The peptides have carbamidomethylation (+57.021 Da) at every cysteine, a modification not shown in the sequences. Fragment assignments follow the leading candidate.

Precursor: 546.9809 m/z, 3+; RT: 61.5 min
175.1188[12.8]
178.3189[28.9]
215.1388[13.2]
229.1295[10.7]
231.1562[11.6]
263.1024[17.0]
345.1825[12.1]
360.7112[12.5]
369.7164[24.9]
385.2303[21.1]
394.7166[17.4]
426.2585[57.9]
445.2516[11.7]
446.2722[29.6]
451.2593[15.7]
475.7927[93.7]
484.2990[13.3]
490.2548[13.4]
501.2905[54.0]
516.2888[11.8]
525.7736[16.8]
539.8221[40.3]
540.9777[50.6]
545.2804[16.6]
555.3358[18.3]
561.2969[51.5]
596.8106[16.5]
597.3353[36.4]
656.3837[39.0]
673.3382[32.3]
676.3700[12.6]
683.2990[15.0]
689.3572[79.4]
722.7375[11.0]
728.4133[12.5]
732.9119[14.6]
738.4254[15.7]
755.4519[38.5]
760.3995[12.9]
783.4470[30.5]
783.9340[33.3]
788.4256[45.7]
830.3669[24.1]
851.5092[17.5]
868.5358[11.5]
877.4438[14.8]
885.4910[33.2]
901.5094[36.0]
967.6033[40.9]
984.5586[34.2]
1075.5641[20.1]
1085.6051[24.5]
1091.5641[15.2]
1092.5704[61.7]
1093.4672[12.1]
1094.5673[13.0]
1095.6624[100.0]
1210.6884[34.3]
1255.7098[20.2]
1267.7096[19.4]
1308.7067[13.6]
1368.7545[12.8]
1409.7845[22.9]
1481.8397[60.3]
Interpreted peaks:
* 175.1188 = y1 +R
* 446.2722 = y4 +GTL
* 561.2969 = y5 +D
* 689.3572 = y6 +Q
* 345.1825 = y6++
* 788.4256 = y7 +V
* 394.7166 = y7++
* 901.5094 = y8 +L
* 451.2593 = y8++
* 545.2804 = z5
* 673.3382 = z6 +Q
* 885.4910 = z8 +LV
* 984.5586 = z9 +V
* 1085.6051 = z10 +T
* 1255.7098 = z12 +VA
* 1409.7845 = z14 +GP
* 783.4470 = z15++ +R
* 738.4254 = b8
* 369.7164 = b8++
* 851.5092 = b9 +L
* 426.2585 = b9++
* 475.7927 = b10++ +V
* 539.8221 = b11++ +Q
* 597.3353 = b12++ +D
* 676.3700 = b14++ +GT
* 732.9119 = b15++ +L
* 231.1562 = c2 +GR
* 385.2303 = c4 +GP
* 484.2990 = c5 +V
* 555.3358 = c6 +A
* 656.3837 = c7 +T
* 755.4519 = c8 +V
* 868.5358 = c9 +L
* 967.6033 = c10 +V
* 1095.6624 = c11 +Q
* 1210.6884 = c12 +D
* 1267.7096 = c13 +G
* 1368.7545 = c14 +T
* 1481.8397 = c15 +L
* 360.7112 = b8-H2O++
* 540.9777 = parent-H2O+++
* 215.1388 = int(TL)
Proposed peptides: {"GRGPVATVLVQDGTLR": "99%"}
Modifications: none | Molecular formula: C70H123N23O22 | Calculated monoisotopic mass: 1637.9213 Da | Mass error: -0.3 ppm | Matched intensity: 75% | Bond coverage: 14 of 15 | Observed mass: 1637.921 Da | Stretches of unproven order: G3-P4

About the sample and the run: The study asks whether a non-polymerizing form of uromodulin that keeps the external hydrophobic patch (THP+EHP) exists in urine and serum. Uromodulin was immunoprecipitated from human urine (after removing polymerizing THP) or from serum and digested with trypsin or chymotrypsin to map its C terminus by LC-MS/MS with different fragmentation modes. Sample conditions: organism: Homo sapiens; method: Orbitrap Fusion Lumos, trypsin digest, EThcD. Enzyme: trypsin. The spectra were recorded with EThcD fragmentation.